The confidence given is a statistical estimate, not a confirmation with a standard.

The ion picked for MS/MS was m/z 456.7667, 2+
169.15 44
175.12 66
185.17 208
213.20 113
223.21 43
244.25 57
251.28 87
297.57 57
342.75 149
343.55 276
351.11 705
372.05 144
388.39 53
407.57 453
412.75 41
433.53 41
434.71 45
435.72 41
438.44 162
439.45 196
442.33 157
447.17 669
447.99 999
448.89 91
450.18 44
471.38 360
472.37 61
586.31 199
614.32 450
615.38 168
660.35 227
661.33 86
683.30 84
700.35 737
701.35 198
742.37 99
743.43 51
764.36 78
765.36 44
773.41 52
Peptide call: VINDKPAR, 99%
Mods: none | Chemical formula: C39H69N13O12 | Monoisotopic mass: 911.5189 Da | Species: Bemisia tabaci | Neutral mass: 911.519 Da
Peak assignments:
ion	m/z
y1	175.12
y4	471.38
y5	586.31
y6	700.35
y6++	351.11
y7++	407.57
b2	213.20
b4	442.33
y6-NH3	683.30
a2	185.17
precursor-H2O++	447.99
y4 13C	472.37
y6 13C	701.35

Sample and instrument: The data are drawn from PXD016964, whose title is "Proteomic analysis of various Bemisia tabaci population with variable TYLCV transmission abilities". Taxon: Bemisia tabaci. Recorded for this sample: material: whole adult insects; medium: cotton seedlings. Digestion enzyme: trypsin. For these measurements the instrument was LTQ Orbitrap Velos. The fragment scans are low resolution (about ±0.5 m/z).